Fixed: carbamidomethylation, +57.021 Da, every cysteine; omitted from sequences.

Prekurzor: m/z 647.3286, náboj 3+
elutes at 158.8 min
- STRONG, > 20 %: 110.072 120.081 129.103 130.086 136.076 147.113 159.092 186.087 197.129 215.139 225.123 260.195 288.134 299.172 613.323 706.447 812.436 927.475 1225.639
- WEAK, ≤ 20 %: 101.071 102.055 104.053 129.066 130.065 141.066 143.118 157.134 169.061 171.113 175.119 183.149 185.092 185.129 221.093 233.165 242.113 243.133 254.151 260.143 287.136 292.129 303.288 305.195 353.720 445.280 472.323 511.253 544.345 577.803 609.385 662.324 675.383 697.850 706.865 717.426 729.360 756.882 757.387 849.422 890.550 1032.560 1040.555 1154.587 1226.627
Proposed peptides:
  ELGQTWANLDHMVGQLK	0.99
PTMs: none; Molecular formula: C85H134N24O26S; Calculated monoisotopic mass: 1938.9622 Da; Error: +0.9 ppm; Bond coverage: 12 of 16; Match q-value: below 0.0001; Protein's organism: Homo sapiens; Measured neutral mass: 1938.964 Da; Order not shown by the fragments: E1-L2, G3-Q4, T5-W6, G14-Q15
Assignments:
- Imm-Q, 101.071
- a1, 102.055
- Imm-M, 104.053
- Imm-H, 110.072
- y1-H2O, 129.103
- y1-NH3, 130.086
- int LG-CO, 143.118
- y1, 147.113
- Imm-W, 159.092
- int LG, 171.113
- int GQ, 186.087
- a2, 215.139
- b2-H2O, 225.123
- b2, 243.133
- y2, 260.195
- int GQT, 287.136
- int TW, 288.134
- int LGQ, 299.172
- y4, 445.280
- b5-H2O, 511.253
- y5, 544.345
- y10²⁺, 577.803
- y11²⁺, 613.323
- y6, 675.383
- y12-NH3²⁺, 697.850
- y13²⁺, 756.882
- y13²⁺ iso1, 757.387
- y7, 812.436
- y15²⁺, 849.422
- y8, 927.475
- y9, 1040.555
- y10, 1154.587
- y11, 1225.639

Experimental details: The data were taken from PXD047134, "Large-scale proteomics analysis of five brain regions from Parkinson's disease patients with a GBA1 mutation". Sample origin: Homo sapiens. Conditions of this sample: material: brain tissue; clinical group: idiopathic Parkinson's disease. Proteolysis was carried out with trypsin. Run on Q Exactive HF, fragmented with HCD.